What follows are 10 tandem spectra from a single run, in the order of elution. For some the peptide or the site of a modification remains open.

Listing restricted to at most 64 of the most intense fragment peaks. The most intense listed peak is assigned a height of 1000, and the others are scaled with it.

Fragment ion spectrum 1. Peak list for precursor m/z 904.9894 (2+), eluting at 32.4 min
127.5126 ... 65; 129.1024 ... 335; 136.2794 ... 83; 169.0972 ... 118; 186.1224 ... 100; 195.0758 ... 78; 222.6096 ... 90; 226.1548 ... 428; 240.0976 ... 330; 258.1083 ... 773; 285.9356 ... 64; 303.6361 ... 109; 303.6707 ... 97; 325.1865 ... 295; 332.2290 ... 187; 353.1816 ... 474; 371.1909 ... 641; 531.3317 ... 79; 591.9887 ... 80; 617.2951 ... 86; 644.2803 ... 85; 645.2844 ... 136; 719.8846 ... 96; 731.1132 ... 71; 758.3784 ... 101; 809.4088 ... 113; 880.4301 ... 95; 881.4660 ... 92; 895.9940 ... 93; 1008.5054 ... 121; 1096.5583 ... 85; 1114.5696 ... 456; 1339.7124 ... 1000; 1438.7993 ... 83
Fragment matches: y(2) at 332.2290, y(4) at 531.3317, y(9) at 1114.5696, y(11) at 1339.7124, y(12) at 1438.7993, y(12)(2+) at 719.8846, b(2) at 258.1083, b(3) at 371.1909, y(1)-18 at 129.1024, y(9)-18 at 1096.5583, b(2)-18 at 240.0976, b(3)-18 at 353.1816, prec-18(2+) at 895.9940, int(PK) at 226.1548
Proposed peptide: EQIVPKPEEEVAQK[+57.0215]K (tentative)
Neutral mass: 1807.964 Da

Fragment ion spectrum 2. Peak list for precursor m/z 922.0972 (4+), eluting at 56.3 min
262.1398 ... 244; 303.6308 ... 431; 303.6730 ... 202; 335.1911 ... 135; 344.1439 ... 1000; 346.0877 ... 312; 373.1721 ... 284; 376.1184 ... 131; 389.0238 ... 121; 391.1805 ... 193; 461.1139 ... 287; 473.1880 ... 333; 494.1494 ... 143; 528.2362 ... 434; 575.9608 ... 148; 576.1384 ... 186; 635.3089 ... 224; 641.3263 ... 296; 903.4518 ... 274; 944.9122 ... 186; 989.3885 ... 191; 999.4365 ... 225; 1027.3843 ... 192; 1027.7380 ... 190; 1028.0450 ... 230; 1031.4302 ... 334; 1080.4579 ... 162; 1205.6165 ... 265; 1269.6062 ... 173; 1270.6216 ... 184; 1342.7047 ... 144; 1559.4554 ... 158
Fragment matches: y(2) at 262.1398, y(3) at 391.1805, y(4) at 528.2362, y(5) at 641.3263, y(11) at 1269.6062, y(11)(2+) at 635.3089, y(16)(2+) at 944.9122, y(19)(2+) at 1080.4579, y(27)(3+) at 1027.3843, b(3) at 344.1439, b(4) at 473.1880, y(3)-18 at 373.1721, y(11)-64 at 1205.6165, int(DDD) at 346.0877, int(DEM) at 376.1184, int(DDDD) at 461.1139
Proposed peptide: DLDEMDDDDDDDDVGDHDDDHPGM[+15.9949]EVVLHEDK via the M+2 peak (good)
Chemical formula: C145H211N39O70S2
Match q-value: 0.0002
Source protein: 116 kDa U5 small nuclear ribonucleoprotein component (EFTUD2, Q15029)
Neutral mass: 3684.360 Da (M+2 peak)

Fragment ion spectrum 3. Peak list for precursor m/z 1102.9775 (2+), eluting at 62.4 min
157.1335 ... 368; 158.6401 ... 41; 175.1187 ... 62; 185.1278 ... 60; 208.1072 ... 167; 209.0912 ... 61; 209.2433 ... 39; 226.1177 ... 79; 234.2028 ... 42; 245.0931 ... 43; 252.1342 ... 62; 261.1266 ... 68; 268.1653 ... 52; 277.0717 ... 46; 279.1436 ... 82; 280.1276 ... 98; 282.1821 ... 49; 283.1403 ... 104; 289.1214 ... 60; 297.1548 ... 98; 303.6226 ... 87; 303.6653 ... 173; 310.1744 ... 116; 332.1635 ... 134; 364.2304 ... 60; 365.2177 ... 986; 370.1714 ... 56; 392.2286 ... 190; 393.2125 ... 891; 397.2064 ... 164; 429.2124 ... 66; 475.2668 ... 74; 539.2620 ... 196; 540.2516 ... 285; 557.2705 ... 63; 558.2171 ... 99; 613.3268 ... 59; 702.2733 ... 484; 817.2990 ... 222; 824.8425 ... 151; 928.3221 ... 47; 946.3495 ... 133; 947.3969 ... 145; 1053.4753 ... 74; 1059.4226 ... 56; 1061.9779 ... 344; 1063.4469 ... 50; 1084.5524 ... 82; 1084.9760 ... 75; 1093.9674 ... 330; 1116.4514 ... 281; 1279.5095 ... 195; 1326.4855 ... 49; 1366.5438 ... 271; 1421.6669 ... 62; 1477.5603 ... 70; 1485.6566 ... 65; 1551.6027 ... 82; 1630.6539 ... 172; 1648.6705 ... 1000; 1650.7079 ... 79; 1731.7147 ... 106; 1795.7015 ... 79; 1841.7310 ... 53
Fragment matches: no assignments
Proposed peptide: not identified
Neutral mass: 2203.940 Da

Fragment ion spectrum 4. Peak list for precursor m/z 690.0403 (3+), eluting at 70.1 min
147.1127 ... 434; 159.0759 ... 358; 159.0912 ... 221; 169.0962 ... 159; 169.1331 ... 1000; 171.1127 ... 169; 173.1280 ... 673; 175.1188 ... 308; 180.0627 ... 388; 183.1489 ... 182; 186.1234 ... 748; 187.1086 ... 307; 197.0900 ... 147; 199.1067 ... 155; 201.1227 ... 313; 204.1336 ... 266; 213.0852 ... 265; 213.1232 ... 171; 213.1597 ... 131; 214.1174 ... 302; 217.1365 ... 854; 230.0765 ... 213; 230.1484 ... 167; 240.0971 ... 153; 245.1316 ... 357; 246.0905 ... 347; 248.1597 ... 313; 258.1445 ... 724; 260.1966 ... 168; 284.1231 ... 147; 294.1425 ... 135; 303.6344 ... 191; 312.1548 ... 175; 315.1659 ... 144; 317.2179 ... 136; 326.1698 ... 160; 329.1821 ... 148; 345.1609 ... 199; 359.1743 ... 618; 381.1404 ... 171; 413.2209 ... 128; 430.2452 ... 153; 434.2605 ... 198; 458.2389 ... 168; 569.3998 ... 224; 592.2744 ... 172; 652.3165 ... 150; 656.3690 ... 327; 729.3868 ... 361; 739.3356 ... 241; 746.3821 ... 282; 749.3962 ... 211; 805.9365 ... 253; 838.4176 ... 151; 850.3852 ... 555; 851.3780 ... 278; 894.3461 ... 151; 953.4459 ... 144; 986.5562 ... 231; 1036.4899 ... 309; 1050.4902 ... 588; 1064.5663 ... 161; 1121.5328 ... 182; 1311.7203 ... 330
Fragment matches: y(1) at 147.1127, y(2) at 248.1597, y(3) at 434.2605, y(8) at 986.5562, y(11) at 1311.7203, y(11)(2+) at 656.3690, y(13)(2+) at 749.3962, y(14)(2+) at 805.9365, b(2) at 245.1316, b(3) at 359.1743, b(4) at 458.2389, y(2)-18 at 230.1484, a(2) at 217.1365, a(4) at 430.2452, int(GEP) at 284.1231, int(PID) at 326.1698, int(MNV) at 345.1609
Proposed peptide: IMNVIGEPIDERGPIK[+58.0055]TK (fair)
Neutral mass: 2067.099 Da

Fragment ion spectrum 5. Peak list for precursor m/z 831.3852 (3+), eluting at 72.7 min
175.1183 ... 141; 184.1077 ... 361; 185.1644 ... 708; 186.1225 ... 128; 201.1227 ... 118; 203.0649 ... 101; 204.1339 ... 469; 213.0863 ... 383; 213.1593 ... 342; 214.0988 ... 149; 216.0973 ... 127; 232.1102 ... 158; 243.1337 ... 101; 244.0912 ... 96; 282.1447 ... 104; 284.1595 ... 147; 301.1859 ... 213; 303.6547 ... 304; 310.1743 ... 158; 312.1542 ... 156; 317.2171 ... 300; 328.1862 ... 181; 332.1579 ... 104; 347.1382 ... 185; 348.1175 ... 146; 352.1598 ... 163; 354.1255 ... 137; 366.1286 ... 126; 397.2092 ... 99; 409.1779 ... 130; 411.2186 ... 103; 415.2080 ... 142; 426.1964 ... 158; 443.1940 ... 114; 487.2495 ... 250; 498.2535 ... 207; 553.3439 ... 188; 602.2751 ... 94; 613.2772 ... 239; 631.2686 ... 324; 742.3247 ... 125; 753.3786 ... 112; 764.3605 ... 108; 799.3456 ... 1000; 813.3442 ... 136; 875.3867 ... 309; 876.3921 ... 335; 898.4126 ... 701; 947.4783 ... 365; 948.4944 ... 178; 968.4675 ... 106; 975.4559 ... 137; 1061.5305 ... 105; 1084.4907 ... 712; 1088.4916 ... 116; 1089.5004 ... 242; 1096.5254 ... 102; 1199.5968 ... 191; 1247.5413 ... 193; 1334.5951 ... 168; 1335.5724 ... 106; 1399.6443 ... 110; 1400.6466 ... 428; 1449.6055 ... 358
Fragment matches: y(1) at 175.1183, y(4) at 613.2772, y(5) at 742.3247, y(6) at 898.4126, b(19)(2+) at 1084.4907, a(2) at 201.1227
Proposed peptide: LDILDTAGQEEFGAMREQYM[+15.9949]R via the M+3 peak (speculative)
Neutral mass: 2491.134 Da (M+3 peak)

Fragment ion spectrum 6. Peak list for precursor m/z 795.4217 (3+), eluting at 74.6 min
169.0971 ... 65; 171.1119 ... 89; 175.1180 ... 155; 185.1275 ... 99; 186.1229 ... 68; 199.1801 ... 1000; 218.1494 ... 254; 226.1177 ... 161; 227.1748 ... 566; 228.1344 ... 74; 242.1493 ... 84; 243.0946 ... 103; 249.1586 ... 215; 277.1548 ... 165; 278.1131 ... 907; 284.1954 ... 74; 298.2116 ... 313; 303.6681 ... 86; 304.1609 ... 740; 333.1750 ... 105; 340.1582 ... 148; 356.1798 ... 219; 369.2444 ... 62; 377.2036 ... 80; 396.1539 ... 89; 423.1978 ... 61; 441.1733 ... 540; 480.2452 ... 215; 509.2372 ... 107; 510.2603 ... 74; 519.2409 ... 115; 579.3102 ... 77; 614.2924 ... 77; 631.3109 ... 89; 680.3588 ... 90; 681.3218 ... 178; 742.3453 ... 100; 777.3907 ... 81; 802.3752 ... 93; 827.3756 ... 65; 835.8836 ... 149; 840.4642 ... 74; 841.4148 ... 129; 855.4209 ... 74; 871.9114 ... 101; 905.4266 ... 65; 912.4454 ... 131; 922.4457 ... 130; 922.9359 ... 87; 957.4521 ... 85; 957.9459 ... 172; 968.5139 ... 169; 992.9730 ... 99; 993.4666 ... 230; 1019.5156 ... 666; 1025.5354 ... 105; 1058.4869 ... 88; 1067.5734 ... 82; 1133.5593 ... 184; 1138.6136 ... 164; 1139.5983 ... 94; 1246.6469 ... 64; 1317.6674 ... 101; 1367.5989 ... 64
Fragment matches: y(2) at 218.1494, y(3) at 333.1750, y(4) at 480.2452, y(5) at 579.3102, y(6) at 680.3588, y(8) at 922.4457, y(9) at 1019.5156, y(9)(2+) at 510.2603, y(10) at 1133.5593, y(11) at 1246.6469, y(12) at 1317.6674, b(2) at 227.1748, b(3) at 284.1954, b(8) at 840.4642, b(9) at 968.5139, b(10) at 1067.5734, b(11) at 1138.6136, y(8)-17 at 905.4266, a(2) at 199.1801, int(NPQ) at 340.1582
Proposed peptide: LIGDAAK[+57.0215]NQVALNPQNTVFDAK (fair)
Neutral mass: 2383.243 Da

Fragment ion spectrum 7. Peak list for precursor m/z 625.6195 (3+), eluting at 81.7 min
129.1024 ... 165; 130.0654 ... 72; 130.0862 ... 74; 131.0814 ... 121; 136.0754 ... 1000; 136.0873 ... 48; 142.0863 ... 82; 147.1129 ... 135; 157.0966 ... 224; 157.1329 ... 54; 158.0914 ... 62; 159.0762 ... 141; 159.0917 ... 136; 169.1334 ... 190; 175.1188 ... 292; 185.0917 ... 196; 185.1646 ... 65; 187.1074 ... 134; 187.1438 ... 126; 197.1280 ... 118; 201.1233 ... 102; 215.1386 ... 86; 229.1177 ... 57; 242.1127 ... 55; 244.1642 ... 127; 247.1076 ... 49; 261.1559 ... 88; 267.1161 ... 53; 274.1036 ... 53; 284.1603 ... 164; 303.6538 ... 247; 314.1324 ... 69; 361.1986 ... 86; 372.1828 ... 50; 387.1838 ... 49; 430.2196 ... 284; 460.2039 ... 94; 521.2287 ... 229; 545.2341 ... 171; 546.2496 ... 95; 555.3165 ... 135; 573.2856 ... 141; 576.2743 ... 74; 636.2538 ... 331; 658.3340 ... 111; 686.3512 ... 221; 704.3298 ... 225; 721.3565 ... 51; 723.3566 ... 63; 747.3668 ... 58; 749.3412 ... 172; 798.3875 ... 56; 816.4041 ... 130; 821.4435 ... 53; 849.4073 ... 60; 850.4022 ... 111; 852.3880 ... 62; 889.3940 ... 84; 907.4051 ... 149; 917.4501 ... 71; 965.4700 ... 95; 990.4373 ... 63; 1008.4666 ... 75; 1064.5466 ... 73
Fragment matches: y(1) at 175.1188, y(2) at 361.1986, y(3) at 521.2287, y(4) at 636.2538, y(5) at 749.3412, y(7) at 907.4051, y(8) at 1008.4666, b(4) at 460.2039, b(5) at 573.2856, b(6) at 704.3298, y(1)-17 at 158.0914, y(7)-18 at 889.3940, y(8)-18 at 990.4373, int(GTD) at 274.1036, Imm-Y at 136.0754, Imm-W at 159.0917
Proposed peptide: K[+58.0055]GTDIMYTGTLDC[+57.0215]WR (fair)
Neutral mass: 1873.837 Da

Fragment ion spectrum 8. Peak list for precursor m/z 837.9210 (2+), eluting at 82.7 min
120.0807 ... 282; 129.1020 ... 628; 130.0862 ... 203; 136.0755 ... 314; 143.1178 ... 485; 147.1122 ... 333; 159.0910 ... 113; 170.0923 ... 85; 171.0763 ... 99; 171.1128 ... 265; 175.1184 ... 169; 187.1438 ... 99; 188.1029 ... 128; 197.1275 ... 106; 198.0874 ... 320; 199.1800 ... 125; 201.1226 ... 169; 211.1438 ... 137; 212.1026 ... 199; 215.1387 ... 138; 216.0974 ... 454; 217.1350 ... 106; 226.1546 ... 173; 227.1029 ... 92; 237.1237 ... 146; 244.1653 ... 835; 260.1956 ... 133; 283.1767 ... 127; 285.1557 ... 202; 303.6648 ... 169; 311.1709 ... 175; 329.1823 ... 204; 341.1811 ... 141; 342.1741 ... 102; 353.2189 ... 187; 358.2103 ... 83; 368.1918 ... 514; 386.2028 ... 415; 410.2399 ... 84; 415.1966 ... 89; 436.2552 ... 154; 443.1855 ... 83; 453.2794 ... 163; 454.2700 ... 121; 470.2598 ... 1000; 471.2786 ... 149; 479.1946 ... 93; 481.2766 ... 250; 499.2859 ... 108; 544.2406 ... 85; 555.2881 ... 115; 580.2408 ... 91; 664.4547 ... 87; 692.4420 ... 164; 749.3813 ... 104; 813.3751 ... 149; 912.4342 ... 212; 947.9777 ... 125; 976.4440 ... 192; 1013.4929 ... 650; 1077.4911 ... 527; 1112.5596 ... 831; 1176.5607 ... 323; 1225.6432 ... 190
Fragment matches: y(1) at 147.1122, y(2) at 244.1653, y(4) at 470.2598, y(7) at 813.3751, y(8) at 976.4440, y(9) at 1077.4911, y(10) at 1176.5607, b(2) at 171.1128, b(3) at 285.1557, b(4) at 386.2028, b(5) at 499.2859, y(1)-18 at 129.1020, y(1)-17 at 130.0862, y(2)-18 at 226.1546, y(7)-64 at 749.3813, y(9)-64 at 1013.4929, y(10)-64 at 1112.5596, y(11)-64 at 1225.6432, b(4)-18 at 368.1918, b(5)-18 at 481.2766, a(2) at 143.1178, a(4) at 358.2103, int(TL-28) at 187.1438, int(NT-28) at 188.1029, int(VP) at 197.1275, int(NT-18) at 198.0874, int(VT) at 201.1226, int(TL) at 215.1387, int(NT) at 216.0974, int(PE) at 227.1029, int(INT-18) at 311.1709, int(INT) at 329.1823, Imm-Y at 136.0755
Proposed peptide: GINTLVTYD[-18.0106]M[+15.9949]VPEPK (good)
Chemical formula: C75H119N17O24S
Mass error: -3.6 ppm
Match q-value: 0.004
Source protein: Cytochrome c oxidase subunit 5A, mitochondrial (COX5A, P20674)
Neutral mass: 1673.827 Da

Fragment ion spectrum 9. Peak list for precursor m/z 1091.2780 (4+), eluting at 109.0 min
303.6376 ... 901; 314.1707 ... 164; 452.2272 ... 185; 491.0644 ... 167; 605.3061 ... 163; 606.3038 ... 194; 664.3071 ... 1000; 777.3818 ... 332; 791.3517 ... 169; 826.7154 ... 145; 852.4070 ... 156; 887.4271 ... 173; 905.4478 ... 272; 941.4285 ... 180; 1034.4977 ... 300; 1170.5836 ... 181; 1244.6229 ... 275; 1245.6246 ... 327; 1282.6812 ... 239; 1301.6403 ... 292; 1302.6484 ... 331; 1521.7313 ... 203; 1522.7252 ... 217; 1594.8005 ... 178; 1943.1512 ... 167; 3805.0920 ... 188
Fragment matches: y(3) at 452.2272, y(5) at 664.3071, y(6) at 777.3818, y(7) at 905.4478, y(8) at 1034.4977, y(10) at 1244.6229, y(11) at 1301.6403, y(13) at 1521.7313, b(3) at 314.1707, b(12) at 1282.6812, b(20)(2+) at 1170.5836, y(7)-18 at 887.4271, y(10) 13C at 1245.6246, y(11) 13C at 1302.6484, y(13) 13C at 1522.7252
Proposed peptide: IAEVDASVVREIC[+57.0215]SKYIYDQC[+57.0215]PAVAGYGPIEQLPDYNR via the M+3 peak (good); alternatively IAEVDASVVREIC[+57.0215]SKYIYDQ[+0.9840]C[+57.0215]PAVAGYGPIEQLPDYNR via the M+2 peak (speculative)
The extra dalton could be deamidation or an isotope peak.
Chemical formula: C192H296N50O62S2
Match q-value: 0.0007
Source protein: Cytochrome b-c1 complex subunit 1, mitochondrial (UQCRC1, P31930)
Neutral mass: 4361.083 Da (M+3 peak)

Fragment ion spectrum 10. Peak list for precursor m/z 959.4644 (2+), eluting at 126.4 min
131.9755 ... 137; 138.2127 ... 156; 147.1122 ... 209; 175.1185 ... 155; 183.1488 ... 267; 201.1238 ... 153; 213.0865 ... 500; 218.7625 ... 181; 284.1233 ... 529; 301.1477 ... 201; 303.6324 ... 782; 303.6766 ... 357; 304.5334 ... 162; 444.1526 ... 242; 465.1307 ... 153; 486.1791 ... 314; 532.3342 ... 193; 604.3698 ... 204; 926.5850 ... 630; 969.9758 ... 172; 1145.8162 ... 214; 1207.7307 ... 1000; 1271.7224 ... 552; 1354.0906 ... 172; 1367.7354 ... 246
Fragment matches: y(1) at 175.1185, y(4) at 532.3342, y(8) at 926.5850, y(11) at 1271.7224, b(5) at 486.1791, int(PDA) at 284.1233, int(PDAC[+57.0215]) at 444.1526
Proposed peptide: SDPDAC[+57.0215]PTM[+15.9949]PLLAMLLR via the M+1 peak (good)
Chemical formula: C81H137N21O26S3
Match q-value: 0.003
Source protein: Gem-associated protein 4 (GEMIN4, P57678)
Neutral mass: 1916.914 Da (M+1 peak)

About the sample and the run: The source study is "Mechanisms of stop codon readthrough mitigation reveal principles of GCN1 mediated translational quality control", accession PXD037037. Species in the dataset: Caenorhabditis elegans and Homo sapiens. The enzyme used for digestion was trypsin. The spectra come from Q Exactive HF, and fragmentation was by HCD.